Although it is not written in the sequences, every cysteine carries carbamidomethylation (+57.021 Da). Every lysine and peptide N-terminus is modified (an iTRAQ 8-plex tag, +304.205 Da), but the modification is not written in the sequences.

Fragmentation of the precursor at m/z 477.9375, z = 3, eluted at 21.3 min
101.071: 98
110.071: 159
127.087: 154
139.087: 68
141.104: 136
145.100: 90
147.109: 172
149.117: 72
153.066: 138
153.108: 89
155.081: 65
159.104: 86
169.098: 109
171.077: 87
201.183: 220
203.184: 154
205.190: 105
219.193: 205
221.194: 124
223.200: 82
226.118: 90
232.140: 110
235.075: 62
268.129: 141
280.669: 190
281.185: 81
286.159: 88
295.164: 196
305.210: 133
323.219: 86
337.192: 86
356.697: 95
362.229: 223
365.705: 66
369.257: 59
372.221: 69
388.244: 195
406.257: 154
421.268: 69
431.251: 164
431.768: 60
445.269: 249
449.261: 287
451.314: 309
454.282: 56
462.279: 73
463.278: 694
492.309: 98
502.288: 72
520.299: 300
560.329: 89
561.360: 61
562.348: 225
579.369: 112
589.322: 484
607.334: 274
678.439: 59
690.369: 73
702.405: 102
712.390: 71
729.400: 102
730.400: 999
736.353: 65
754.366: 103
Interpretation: GSASM(ox)VQK
Assignment confidence: 99%
Not ruled out: none
Theoretical neutral mass: 1430.8013 Da
Bond coverage: 7 of 7
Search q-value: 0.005
Source protein: CXXC motif containing zinc binding protein (CZIB, A0A8C2NRE8)
Position in protein: 59-66
Measured neutral mass: 1430.791 Da
Order not fixed by the main ion series: none
Assignments: imm. Q 101.071, tag ion 305.210, b1 362.229, a2 421.268, b2-H2O 431.251, b2 449.261, y1 451.314, a3 492.309, b3-H2O 502.288, b3 520.299, y2-H2O 561.360, y2-NH3 562.348, y2 579.369, b4-H2O 589.322, b4 607.334, y3 678.439, b5-CH4SO 690.369, b5-H2O 736.353, b5 754.366

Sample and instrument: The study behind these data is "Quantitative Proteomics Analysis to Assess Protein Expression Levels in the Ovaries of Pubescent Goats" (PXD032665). Sample organism: Capra hircus. Sample conditions: strain: Anhui white goat; material: ovary; itraq mix: prepubertal and pubertal ovaries. The protein sample was treated with trypsin for digestion. The instrument used was Q Exactive HF.